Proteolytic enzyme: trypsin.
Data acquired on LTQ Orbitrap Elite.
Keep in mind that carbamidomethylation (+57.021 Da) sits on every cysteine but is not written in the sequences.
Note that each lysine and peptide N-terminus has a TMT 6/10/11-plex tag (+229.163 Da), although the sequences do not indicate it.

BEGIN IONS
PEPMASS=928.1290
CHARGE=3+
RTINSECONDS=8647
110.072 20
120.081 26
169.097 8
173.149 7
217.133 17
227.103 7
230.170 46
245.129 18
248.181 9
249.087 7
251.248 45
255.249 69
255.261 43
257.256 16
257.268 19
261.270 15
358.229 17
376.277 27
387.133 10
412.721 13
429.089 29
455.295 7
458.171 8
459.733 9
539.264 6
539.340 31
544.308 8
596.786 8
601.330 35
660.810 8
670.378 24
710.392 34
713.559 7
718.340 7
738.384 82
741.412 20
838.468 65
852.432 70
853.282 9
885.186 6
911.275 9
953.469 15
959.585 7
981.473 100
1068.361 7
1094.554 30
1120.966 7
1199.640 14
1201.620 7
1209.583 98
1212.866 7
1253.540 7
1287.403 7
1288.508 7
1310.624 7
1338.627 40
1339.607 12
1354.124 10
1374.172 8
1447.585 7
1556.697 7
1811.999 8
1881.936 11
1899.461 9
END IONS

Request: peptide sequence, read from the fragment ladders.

A neutral mass of 2781.365 Da follows from the precursor at m/z 928.1290 with charge 3+.

y series, C-terminal residue first, counted from water plus a proton (19.018):
y1 376.277: +357.259 = K(+229.16)
y2 539.340: +163.063 = Y
y3 670.378: +131.038 = M
y4 741.412: +71.034 = A
y5 838.468: +97.056 = P
Last y -> MH+ (whole peptide): 1943.90 = residues not identified by this step

The b ions, taken from the N-terminus, build up from a proton (1.007):
b1 358.229: +357.222 = Q with the terminal +229.16
b2 544.308: +186.079 = W
b3 601.330: +57.022 = G
b4 738.384: +137.054 = H
b5 852.432: +114.048 = N
b6 981.473: +129.041 = E
b7 1094.554: +113.081 = L/I
b8 1209.583: +115.029 = D
b9 1338.627: +129.044 = E

Joining the ladders at b 1338.627 and y 838.468: 606.28 = residues not identified by this step

Together the steps give QWGHNELDE<gap 606.28>PAMYK, with each open stretch written as its mass. Any L could be I.

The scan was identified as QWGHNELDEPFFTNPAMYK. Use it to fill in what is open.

The gap of 606.28 is PFFTN, calculated 606.280.
Total: 2781.363 Da calculated, 2781.365 Da from the precursor.

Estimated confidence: high
Annotated peaks: 110.072 [imm(H)] | 120.081 [imm(F)] | 169.097 [internal PA] | 217.133 [internal PF-CO] | 227.103 [internal EP] | 230.170 [whole tag] | 245.129 [internal PF] | 358.229 [b1+] | 376.277 [y1+] | 539.264 [b7-NH3++] | 539.340 [y2+] | 544.308 [b2+] | 596.786 [b8-NH3++] | 601.330 [b3+] | 660.810 [b9-H2O++] | 670.378 [y3+] | 710.392 [a4+] | 718.340 [b10++] | 738.384 [b4+] | 741.412 [y4+] | 838.468 [y5+] | 852.432 [b5+] | 981.473 [b6+] | 1094.554 [b7+] | 1209.583 [b8+] | 1310.624 [a9+] | 1338.627 [b9+]